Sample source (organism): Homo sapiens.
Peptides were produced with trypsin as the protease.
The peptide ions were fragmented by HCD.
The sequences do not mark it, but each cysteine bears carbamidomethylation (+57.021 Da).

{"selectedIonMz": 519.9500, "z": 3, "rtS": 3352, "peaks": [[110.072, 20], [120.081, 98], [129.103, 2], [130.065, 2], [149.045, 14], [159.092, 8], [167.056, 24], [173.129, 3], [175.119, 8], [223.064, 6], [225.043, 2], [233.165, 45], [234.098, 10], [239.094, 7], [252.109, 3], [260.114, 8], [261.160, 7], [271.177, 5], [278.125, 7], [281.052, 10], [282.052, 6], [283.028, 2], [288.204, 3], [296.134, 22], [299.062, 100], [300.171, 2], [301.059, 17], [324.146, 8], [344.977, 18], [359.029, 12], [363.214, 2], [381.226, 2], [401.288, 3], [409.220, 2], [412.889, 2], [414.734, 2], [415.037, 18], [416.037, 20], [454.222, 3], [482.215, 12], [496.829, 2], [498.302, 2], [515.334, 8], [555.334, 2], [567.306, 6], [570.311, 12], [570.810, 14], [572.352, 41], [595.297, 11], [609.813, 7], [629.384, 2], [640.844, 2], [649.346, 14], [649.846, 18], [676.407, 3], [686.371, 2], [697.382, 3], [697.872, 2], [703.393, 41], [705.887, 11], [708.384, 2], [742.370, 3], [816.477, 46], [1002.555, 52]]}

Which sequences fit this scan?
1. FLGTHWLMGNILR, 99%

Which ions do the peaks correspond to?
110.072 imm(H), 120.081 imm(F), 159.092 imm(W), 175.119 y1, 233.165 a2, 261.160 b2, 271.177 y2-NH3, 278.125 internal-GTH-H2O, 288.204 y2, 296.134 internal-GTH, 300.171 b3-H2O, 324.146 internal-HW, 401.288 y3, 409.220 internal-LGTH, 482.215 internal-GTHW, 498.302 y4-NH3, 515.334 y4, 570.311 y9 2+, 570.810 y9 2+ isotope, 572.352 y5, 649.346 y11 2+, 649.846 y11 2+ isotope, 686.371 y6-NH3, 697.382 y12-NH3 2+, 703.393 y6, 705.887 y12 2+, 742.370 b6, 816.477 y7, 1002.555 y8